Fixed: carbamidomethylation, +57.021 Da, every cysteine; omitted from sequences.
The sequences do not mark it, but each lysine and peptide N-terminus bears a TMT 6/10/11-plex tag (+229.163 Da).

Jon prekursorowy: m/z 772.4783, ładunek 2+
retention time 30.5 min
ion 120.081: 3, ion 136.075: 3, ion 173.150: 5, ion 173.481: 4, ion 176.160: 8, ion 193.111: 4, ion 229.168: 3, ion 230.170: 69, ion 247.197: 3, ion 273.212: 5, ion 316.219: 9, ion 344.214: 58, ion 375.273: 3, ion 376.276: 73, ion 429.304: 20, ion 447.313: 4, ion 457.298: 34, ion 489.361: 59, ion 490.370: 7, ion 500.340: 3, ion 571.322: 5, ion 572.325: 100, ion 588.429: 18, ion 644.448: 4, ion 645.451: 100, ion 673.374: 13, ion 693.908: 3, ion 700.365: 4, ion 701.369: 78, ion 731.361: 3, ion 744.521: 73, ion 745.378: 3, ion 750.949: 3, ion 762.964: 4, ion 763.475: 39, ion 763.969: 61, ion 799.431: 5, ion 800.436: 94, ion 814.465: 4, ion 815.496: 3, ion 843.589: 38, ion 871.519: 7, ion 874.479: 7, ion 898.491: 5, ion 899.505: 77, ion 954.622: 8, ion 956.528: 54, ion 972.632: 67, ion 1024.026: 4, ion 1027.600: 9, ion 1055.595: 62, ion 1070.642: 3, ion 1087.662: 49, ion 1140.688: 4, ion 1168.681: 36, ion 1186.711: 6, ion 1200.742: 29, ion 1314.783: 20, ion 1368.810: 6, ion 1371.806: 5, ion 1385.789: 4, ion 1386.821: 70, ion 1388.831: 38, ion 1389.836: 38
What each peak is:
230.170 cleaved tag
316.219 a1
344.214 b1
376.276 y1
429.304 a2
457.298 b2
489.361 y2
572.325 b3
588.429 y3
645.451 y4
673.374 a4
701.369 b4
744.521 y5
763.475 precursor-H2O^2
763.969 precursor-NH3^2
800.436 b5
843.589 y6
899.505 b6
954.622 y7-H2O
956.528 b7
972.632 y7
1027.600 a8
1055.595 b8
1087.662 y8
1140.688 a9
1168.681 b9
1200.742 y9
Suggested sequence: NIDEVVGVLK (near certain, 99%)
Modifications: only the fixed ones; Chemical formula: C64[13C]8H124N14[15N]2O20; Precursor mass error: +2.2 ppm; Intensity explained: 81%; Bond coverage: 9 of 9; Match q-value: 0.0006; From protein: Coatomer subunit beta (CHLRE_04g217921v5, A0A2K3DTG4); Organism: Chlamydomonas reinhardtii; Order not fixed by the main ion series: none

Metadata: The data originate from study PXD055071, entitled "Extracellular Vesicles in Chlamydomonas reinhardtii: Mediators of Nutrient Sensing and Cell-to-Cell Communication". Organism(s): Chlamydomonas reinhardtii. Conditions of this sample: material: extracellular vesicles from culture medium. For digestion, trypsin was used. Instrument used: Orbitrap Fusion. Fragmentation used: HCD.